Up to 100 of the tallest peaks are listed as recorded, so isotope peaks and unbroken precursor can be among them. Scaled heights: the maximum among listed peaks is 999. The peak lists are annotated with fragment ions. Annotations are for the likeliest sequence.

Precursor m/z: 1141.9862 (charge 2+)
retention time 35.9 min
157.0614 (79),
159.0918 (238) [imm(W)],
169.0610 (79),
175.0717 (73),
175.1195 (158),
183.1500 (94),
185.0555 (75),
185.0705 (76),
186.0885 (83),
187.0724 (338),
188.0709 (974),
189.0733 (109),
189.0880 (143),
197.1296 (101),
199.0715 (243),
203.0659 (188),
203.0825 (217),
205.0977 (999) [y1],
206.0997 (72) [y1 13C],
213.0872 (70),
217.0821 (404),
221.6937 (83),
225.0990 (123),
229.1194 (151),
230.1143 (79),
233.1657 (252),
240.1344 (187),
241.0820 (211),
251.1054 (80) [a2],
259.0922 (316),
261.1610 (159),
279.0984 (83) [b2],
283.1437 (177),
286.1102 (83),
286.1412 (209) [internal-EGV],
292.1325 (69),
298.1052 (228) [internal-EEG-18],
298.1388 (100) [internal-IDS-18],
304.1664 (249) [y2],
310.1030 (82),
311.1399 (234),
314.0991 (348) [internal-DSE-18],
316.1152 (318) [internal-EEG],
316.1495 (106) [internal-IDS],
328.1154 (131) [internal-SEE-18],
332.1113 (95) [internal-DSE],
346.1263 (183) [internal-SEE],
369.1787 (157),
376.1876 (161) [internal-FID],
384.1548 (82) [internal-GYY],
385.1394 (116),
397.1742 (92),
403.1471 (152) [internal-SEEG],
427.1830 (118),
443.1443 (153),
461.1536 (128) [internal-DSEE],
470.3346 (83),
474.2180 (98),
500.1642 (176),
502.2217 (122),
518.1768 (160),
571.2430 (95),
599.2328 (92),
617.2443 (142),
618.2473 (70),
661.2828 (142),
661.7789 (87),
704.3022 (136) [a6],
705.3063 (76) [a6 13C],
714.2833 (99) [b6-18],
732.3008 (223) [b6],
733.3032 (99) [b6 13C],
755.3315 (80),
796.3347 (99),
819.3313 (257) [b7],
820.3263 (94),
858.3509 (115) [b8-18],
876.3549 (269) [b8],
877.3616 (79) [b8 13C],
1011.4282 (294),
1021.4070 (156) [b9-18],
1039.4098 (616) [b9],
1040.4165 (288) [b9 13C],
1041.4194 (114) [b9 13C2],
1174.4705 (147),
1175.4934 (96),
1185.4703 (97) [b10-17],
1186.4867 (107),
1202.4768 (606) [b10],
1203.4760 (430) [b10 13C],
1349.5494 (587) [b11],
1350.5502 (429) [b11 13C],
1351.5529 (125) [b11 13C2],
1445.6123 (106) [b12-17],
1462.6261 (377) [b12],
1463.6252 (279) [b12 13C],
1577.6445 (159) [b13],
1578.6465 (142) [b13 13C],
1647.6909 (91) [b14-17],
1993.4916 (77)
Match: YDQTSHSGYYFIDSEEGVW (99%)
PTMs: none; Error: +6.1 ppm; Taxon: Nitrospira moscoviensis; Neutral mass: 2281.958 Da; Order not shown by the fragments: Y1-D2, Q3-H6, S14-G17

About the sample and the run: Sampled organism(s): Nitrospira moscoviensis. Sample details: strain: M-1; genome: NZ_CP011801.1; material: cells; medium: NOB mineral salts medium with nitrite; setting: membrane bioreactor, steady state; extract: membrane protein fraction (DDM solubilised). Peptides were generated by digestion with trypsin. Data acquired on Q Exactive.